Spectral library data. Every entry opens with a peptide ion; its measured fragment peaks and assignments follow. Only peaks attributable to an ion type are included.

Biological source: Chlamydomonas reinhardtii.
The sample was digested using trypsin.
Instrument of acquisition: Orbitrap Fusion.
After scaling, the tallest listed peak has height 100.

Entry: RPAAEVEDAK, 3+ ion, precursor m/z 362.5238
129.102 40 y(1)-H2O
130.086 20 y(1)-NH3
147.113 42 y(1)
200.138 14 y(2)-H2O
201.123 28 y(2)-NH3
218.150 100 y(2)
254.161 44 b(2)
297.203 23 a(3)
325.198 94 b(3)
333.176 21 y(3)
368.240 68 a(4)
396.235 90 b(4)
444.209 42 y(4)-H2O
462.219 55 y(4)
497.282 43 a(5)
525.277 92 b(5)
561.288 23 y(5)
672.320 25 y(6)-H2O
690.331 19 y(6)
Confidence: 99%

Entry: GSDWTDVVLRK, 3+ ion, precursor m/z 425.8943
117.066 25 a(2)
127.050 16 b(2)-H2O
159.092 49 Imm-W
303.214 15 y(2)
307.721 20 y(5)^2
415.758 36 y(7)^2
416.298 46 y(3)
500.284 32 y(8)-NH3^2
508.798 31 y(8)^2
515.366 100 y(4)
557.307 18 y(9)-H2O^2
566.311 21 y(9)^2
614.434 48 y(5)
729.461 37 y(6)
830.509 35 y(7)
Confidence: 99%

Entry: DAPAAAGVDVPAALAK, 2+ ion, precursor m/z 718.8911
147.113 17 y(1)
169.097 72 AP internal
240.134 100 APA internal
284.123 24 b(3)
311.171 16 APAA internal
355.164 26 b(4)
368.192 20 PAAAG internal
408.190 16 b(5)-H2O
426.196 29 b(5)
570.360 92 y(6)
625.856 18 y(14)^2
669.430 52 y(7)
784.455 30 y(8)
940.544 98 y(10)
1011.572 28 y(11)
1082.616 25 y(12)
Confidence: 99%